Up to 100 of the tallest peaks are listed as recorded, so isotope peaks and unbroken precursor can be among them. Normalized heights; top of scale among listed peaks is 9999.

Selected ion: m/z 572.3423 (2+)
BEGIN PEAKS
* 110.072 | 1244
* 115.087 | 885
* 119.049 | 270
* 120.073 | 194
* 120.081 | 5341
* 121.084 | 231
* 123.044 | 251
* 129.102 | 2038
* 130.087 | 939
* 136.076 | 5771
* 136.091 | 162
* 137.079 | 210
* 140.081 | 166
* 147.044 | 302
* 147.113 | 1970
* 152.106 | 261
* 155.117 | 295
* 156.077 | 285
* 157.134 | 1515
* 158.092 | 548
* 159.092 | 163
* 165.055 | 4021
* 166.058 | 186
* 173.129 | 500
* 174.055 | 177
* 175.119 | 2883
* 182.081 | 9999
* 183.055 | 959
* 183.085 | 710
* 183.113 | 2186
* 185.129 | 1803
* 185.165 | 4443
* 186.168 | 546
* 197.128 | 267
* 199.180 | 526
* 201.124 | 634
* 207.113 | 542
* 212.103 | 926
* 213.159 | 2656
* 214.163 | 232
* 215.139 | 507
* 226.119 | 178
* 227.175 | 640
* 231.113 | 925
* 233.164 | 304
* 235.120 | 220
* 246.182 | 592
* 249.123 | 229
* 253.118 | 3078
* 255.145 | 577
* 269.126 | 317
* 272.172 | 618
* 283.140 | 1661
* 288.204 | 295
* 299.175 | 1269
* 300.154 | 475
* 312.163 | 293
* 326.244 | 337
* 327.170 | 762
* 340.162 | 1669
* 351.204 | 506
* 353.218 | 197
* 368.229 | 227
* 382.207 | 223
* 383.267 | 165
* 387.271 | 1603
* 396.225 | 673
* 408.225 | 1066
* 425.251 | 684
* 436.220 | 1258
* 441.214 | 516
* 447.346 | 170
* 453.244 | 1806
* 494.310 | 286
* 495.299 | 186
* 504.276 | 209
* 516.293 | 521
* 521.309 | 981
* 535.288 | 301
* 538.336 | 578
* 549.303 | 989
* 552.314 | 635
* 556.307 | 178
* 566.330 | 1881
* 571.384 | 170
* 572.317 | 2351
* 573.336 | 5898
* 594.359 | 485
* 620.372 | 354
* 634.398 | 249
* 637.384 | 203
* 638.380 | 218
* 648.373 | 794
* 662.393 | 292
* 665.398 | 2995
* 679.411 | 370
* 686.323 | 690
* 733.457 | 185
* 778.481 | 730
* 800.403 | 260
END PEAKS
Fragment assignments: 136.076 is immonium Y; 137.079 is immonium Y 13C; 182.081 is y1; 183.085 is y1 13C; 185.165 is a2; 186.168 is a2 13C; 213.159 is b2; 214.163 is b2 13C; 253.118 is y2; 269.126 is int(GPN); 283.140 is int(PNA); 326.244 is b3; 340.162 is int(GPNA); 382.207 is int(LGPN); 383.267 is b4; 396.225 is int(PNAI); 594.359 is b6; 648.373 is b7-17; 665.398 is b7; 778.481 is b8
Proposed peptide: VILGPNAILAY, 99%
Modifications: none; Chemical formula: C55H90N12O14; Theoretical neutral mass: 1142.6699 Da; Error: +0.1 ppm; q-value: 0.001; Neutral mass: 1142.670 Da; Peptide ends: one end was not made by the enzyme

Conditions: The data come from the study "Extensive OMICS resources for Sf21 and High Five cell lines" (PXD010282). Species in the dataset: Spodoptera frugiperda and Trichoplusia ni. The sample: strain: Sf21; material: cells; extract: tryptic peptides, high pH reversed-phase prefractionated; method: MaxQuant Andromeda peak list, HCD FTMS. Enzymatic digestion was performed using trypsin. Fragment m/z values are singly charged equivalents where a charge could be assigned, and as recorded otherwise.